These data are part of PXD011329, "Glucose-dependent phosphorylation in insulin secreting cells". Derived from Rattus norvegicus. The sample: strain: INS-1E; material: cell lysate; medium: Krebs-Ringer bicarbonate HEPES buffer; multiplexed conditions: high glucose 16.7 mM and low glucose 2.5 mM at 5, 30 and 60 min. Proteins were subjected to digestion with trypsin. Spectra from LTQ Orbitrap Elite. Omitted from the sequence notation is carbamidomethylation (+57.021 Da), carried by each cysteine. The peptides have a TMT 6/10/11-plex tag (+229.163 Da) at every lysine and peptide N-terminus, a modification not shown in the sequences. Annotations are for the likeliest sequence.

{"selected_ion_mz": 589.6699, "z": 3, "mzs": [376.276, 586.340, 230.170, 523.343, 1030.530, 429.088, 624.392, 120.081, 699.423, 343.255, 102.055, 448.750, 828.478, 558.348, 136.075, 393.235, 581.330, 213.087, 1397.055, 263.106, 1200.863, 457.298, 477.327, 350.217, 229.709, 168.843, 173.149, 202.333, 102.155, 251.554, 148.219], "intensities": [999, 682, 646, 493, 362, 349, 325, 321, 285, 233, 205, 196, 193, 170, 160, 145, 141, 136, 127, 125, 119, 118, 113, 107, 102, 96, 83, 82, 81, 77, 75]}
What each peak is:
mz,ion
376.276,y1
523.343,y2
624.392,y3
343.255,b1
457.298,b2
586.340,b3
699.423,b4
1030.530,b7
558.348,a3
102.055,imm. E
120.081,imm. F
230.170,whole tag
Call: LNELESDLTFK (0.99)
Theoretical neutral mass: 1765.9868 Da | Share of listed intensity explained: 66% | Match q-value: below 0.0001 | Residues the ladder does not order: E5-D7